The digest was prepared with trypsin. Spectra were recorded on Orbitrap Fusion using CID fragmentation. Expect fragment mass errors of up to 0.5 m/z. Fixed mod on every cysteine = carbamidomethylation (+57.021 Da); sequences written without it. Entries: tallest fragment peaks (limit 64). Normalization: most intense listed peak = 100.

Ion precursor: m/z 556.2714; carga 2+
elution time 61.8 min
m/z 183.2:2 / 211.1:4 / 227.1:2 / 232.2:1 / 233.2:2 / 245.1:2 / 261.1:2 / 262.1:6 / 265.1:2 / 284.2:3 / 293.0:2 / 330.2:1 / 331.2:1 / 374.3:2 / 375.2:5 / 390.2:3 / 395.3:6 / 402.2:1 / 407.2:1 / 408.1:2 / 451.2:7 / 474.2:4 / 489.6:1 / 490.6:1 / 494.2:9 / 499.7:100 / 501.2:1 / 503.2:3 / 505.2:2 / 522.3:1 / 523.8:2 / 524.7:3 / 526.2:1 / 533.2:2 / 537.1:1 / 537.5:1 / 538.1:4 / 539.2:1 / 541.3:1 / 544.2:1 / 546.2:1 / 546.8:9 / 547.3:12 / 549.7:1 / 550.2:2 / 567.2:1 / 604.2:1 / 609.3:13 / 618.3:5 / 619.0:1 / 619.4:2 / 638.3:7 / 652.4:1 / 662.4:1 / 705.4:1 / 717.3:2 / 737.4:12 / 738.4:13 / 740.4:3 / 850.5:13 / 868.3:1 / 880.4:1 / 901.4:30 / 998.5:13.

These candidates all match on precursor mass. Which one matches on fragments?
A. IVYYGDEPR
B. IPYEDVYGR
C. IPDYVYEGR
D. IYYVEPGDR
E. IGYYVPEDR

IPYEDVYGR, candidate B.

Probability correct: 99%
Annotated peaks: a2 at 183.2, b2 at 211.1, b3 at 374.3, y3 at 395.3, y7^2 at 451.2, y4 at 494.2, y8^2 at 499.7, b4 at 503.2, p-18^2 at 547.3, y5 at 609.3, b5 at 618.3, y6 at 738.4, y7 at 901.4, y8 at 998.5